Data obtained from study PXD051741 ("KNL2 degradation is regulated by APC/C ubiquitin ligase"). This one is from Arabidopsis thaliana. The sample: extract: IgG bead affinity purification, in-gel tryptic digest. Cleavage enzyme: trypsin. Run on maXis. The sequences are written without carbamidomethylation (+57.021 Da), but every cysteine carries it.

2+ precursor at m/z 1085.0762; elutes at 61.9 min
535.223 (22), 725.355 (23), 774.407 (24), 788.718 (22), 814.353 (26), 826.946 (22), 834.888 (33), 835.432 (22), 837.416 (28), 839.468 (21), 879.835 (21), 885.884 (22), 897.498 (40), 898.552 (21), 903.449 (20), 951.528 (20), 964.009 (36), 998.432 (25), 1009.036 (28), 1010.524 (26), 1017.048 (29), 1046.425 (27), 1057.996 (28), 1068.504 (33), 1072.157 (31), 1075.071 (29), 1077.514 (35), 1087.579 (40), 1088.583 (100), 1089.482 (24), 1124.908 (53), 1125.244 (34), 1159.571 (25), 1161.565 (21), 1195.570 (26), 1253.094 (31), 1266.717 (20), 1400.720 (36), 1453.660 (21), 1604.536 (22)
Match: LETAAIVAQLQGAESEVNGLR (fairly high)
Formula: C92H157N27O33
Precursor mass error: -2.7 ppm
Bond coverage: 6 of 20
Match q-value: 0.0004
Measured neutral mass: 2168.138 Da
Order not fixed by the main ion series: L1-E2, T3-A8, Q11-A13, S15-R21
Marked peaks: y7 (774.407), y8 +E (903.449), y11 +QGA (1159.571), y13 +QL (1400.720), y19^2+ (964.009), b9 (897.498), b13 (1266.717)